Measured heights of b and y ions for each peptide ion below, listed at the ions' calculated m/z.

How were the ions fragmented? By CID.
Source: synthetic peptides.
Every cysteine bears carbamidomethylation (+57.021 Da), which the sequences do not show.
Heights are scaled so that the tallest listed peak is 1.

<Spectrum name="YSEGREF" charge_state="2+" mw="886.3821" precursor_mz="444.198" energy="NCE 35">
<Mz>166.086 251.103 295.129 297.138 319.151 362.667 380.145 437.167 451.230 508.251 593.268 637.294 722.310 724.326</Mz>
<ab>0.04 0.39 0.02 0.04 0.02 0.23 0.04 0.06 0.02 0.41 0.08 1.00 0.07 0.33</ab>
<annotation>"y1" "b2" "y2" "b5++" "y5++" "y6++" "b3" "b4" "y3" "y4" "b5" "y5" "b6" "y6"</annotation>
</Spectrum>

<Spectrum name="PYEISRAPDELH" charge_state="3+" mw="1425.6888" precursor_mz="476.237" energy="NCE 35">
<Mz>156.077 261.123 269.161 305.645 373.695 390.166 398.203 409.214 419.214 462.730 503.250 515.254 519.272 579.775 583.794 590.282 610.283 636.317 665.325 681.320 746.383 817.420 1029.500 1158.543</Mz>
<ab>0.18 0.19 0.12 0.02 0.07 0.21 0.06 0.05 0.02 0.12 0.05 0.14 0.29 0.21 1.00 0.01 0.06 0.21 0.64 0.03 0.01 0.03 0.01 0.02</ab>
<annotation>"y1" "b2" "y2" "y5++" "b6++" "b3" "y3" "b7++" "y7++" "y8++" "b4" "b9++" "y9++" "b10++" "y10++" "b5" "y5" "b11++" "y11++" "y6" "b6" "b7" "b9" "b10"</annotation>
</Spectrum>

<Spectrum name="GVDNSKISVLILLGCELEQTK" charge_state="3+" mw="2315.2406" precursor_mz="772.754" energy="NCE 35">
<Mz>248.160 374.198 376.219 386.167 454.213 473.199 482.724 505.262 507.285 539.266 563.827 595.808 601.294 618.346 620.369 652.350 676.911 705.422 708.892 714.378 747.388 758.426 785.437 801.410 849.958 858.484 900.479 906.500 907.419 922.532 964.440 966.048 971.022 1013.563 1023.069 1035.051 1077.525 1080.583 1085.575 1126.647 1130.117 1190.609 1239.731 1303.693 1352.815</Mz>
<ab>0.07 0.01 0.16 0.01 0.02 0.02 0.02 0.58 0.09 0.06 0.44 0.04 0.08 0.14 0.66 0.05 0.53 0.24 0.05 0.10 0.12 0.19 0.04 0.05 0.33 0.04 0.07 0.80 0.58 0.03 0.93 0.12 0.77 0.10 0.05 0.62 0.28 0.02 1.00 0.12 0.02 0.05 0.08 0.02 0.02</ab>
<annotation>"y2" "y6++" "y3" "b4" "y7++" "b5" "y8++" "y4" "b10++" "y9++" "b11++" "y10++" "b6" "y5" "b12++" "y11++" "b13++" "b14++" "y12++" "b7" "y6" "y13++" "b15++" "b8" "b16++" "y15++" "b9" "b17++" "y7" "y16++" "y8" "y17++" "b18++" "b10" "y18++" "b19++" "y9" "y19++" "b20++" "b11" "y20++" "y10" "b12" "y11" "b13"</annotation>
</Spectrum>

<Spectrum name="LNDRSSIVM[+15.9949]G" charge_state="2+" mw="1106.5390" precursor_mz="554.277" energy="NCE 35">
<Mz>223.075 228.134 322.143 337.167 343.161 435.227 443.243 497.735 499.262 516.761 522.259 586.294 609.291 673.326 765.392 786.410 880.419 885.479</Mz>
<ab>0.42 0.02 0.37 0.03 0.02 0.06 0.05 0.04 0.12 0.99 0.47 0.03 0.03 0.10 0.03 0.54 0.06 1.00</ab>
<annotation>"y2" "b2" "y3" "b6++" "b3" "y4" "b8++" "y9++" "b4" "b9++" "y5" "b5" "y6" "b6" "y7" "b7" "y8" "b8"</annotation>
</Spectrum>

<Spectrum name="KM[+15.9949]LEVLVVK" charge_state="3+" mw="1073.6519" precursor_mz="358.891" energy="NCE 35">
<Mz>147.113 173.128 229.670 246.181 259.636 279.205 309.170 343.726 345.250 365.712 389.222 415.246 458.334 464.780 473.786 518.264 557.402 617.333 730.417</Mz>
<ab>0.07 0.07 0.43 0.20 0.14 0.11 0.20 0.05 1.00 0.27 0.05 0.25 0.50 0.02 0.09 0.39 0.14 0.59 0.05</ab>
<annotation>"y1" "y3++" "y4++" "y2" "b4++" "y5++" "b5++" "y6++" "y3" "b6++" "b3" "b7++" "y4" "b8++" "y8++" "b4" "y5" "b5" "b6"</annotation>
</Spectrum>

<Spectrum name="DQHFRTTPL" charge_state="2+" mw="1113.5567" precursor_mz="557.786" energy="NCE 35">
<Mz>229.155 244.093 330.202 381.152 393.188 436.243 443.712 492.238 500.272 528.220 587.351 684.321 734.420 785.369 871.478 886.417</Mz>
<ab>0.75 0.04 0.04 0.13 0.03 0.76 0.17 0.14 0.35 0.12 0.16 0.09 0.38 0.05 0.28 1.00</ab>
<annotation>"y2" "b2" "y3" "b3" "b6++" "y7++" "b7++" "b8++" "y8++" "b4" "y5" "b5" "y6" "b6" "y7" "b7"</annotation>
</Spectrum>

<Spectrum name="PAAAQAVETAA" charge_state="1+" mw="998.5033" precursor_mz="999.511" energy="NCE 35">
<Mz>311.171 439.230 510.267 609.336 689.346 738.378 760.384 839.426 910.463</Mz>
<ab>0.02 0.18 0.19 0.33 0.03 0.53 0.02 0.53 1.00</ab>
<annotation>"b4" "b5" "b6" "b7" "y7" "b8" "y8" "b9" "b10"</annotation>
</Spectrum>

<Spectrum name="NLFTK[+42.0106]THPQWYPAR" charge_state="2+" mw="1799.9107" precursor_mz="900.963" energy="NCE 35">
<Mz>343.209 375.203 476.250 506.272 646.356 663.341 692.352 713.865 729.862 747.404 778.388 787.399 820.410 843.941 884.462 917.463 981.515 1054.522 1109.574 1155.569 1295.653 1325.675 1426.723 1458.716 1573.791 1626.806</Mz>
<ab>0.09 0.04 0.02 0.13 0.03 0.04 0.09 0.16 0.06 0.05 0.05 0.27 0.05 0.07 0.28 1.00 0.01 0.38 0.06 0.32 0.11 0.08 0.10 0.19 0.03 0.03</ab>
<annotation>"y3" "b3" "b4" "y4" "b5" "y10++" "y5" "y11++" "b11++" "b6" "b12++" "y12++" "y6" "y13++" "b7" "y7" "b8" "y8" "b9" "y9" "b10" "y10" "y11" "b11" "y12" "b13"</annotation>
</Spectrum>

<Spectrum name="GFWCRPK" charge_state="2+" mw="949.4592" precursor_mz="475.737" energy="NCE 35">
<Mz>147.113 205.097 244.166 354.158 373.692 391.176 400.267 402.684 447.226 551.207 560.297 707.308 746.377 804.361</Mz>
<ab>0.02 0.08 0.09 0.01 1.00 0.08 0.18 0.05 0.31 0.03 0.73 0.19 0.65 0.02</ab>
<annotation>"y1" "b2" "y2" "b5++" "y5++" "b3" "y3" "b6++" "y6++" "b4" "y4" "b5" "y5" "b6"</annotation>
</Spectrum>

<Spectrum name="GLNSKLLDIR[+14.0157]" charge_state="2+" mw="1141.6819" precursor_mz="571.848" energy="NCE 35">
<Mz>189.135 285.156 302.219 372.188 417.246 429.774 477.785 486.795 500.283 530.330 543.338 613.367 643.414 726.451 771.509 841.478 858.541 954.562 972.584</Mz>
<ab>0.05 0.04 1.00 0.03 0.03 0.02 0.02 0.05 0.03 0.04 0.04 0.05 0.14 0.05 0.03 1.00 0.03 0.02 0.01</ab>
<annotation>"y1" "b3" "y2" "b4" "y3" "y7++" "b9++" "y8++" "b5" "y4" "y9++" "b6" "y5" "b7" "y6" "b8" "y7" "b9" "y8"</annotation>
</Spectrum>

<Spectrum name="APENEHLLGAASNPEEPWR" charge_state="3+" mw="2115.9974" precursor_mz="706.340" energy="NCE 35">
<Mz>361.198 396.188 407.198 412.183 452.730 458.251 464.220 481.241 507.736 516.759 541.225 543.254 552.278 578.773 587.294 595.794 607.283 652.815 663.826 678.284 716.336 765.863 788.897 813.389 830.384 878.910 904.452 910.440 927.432 961.474 971.950 974.961 1014.464 1032.511 1085.501 1103.548 1190.580 1213.560 1304.623</Mz>
<ab>0.02 0.02 0.49 0.01 0.06 0.27 0.07 0.06 0.08 0.20 0.03 0.05 0.25 0.06 0.23 0.17 0.07 0.42 0.08 0.21 0.07 0.08 0.03 1.00 0.25 0.02 0.07 0.02 0.15 0.04 0.07 0.01 0.15 0.09 0.03 0.05 0.04 0.03 0.06</ab>
<annotation>"y2" "b7++" "y6++" "b4" "b8++" "y3" "y7++" "b9++" "y8++" "b10++" "b5" "y9++" "b11++" "y10++" "y4" "b12++" "y11++" "b13++" "y12++" "b6" "y5" "b15++" "y14++" "y6" "b16++" "b17++" "b8" "y16++" "y7" "b9" "b18++" "y17++" "y8" "b10" "y9" "b11" "b12" "y11" "b13"</annotation>
</Spectrum>

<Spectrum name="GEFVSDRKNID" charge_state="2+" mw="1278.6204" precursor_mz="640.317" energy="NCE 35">
<Mz>187.071 247.129 323.188 334.140 380.701 424.217 433.208 460.235 473.751 489.267 517.257 520.240 547.285 573.799 611.807 645.368 760.395 791.368 847.427 919.463 946.495 1033.506 1093.564</Mz>
<ab>0.04 0.13 0.02 0.48 0.01 0.22 0.17 0.08 0.25 0.08 0.66 0.03 1.00 0.99 0.04 0.27 0.17 0.10 0.79 0.35 0.20 0.06 0.08</ab>
<annotation>"b2" "y2" "y5++" "b3" "y6++" "y7++" "b4" "b8++" "y8++" "y4" "b9++" "b5" "y9++" "b10++" "y10++" "y5" "y6" "b7" "y7" "b8" "y8" "b9" "y9"</annotation>
</Spectrum>

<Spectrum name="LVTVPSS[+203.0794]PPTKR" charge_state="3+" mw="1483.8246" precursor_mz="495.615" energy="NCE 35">
<Mz>213.160 314.207 413.276 536.785 586.320 636.843 686.378</Mz>
<ab>0.11 0.03 0.08 1.00 0.09 0.71 0.01</ab>
<annotation>"b2" "b3" "b4" "y8++" "y9++" "y10++" "y11++"</annotation>
</Spectrum>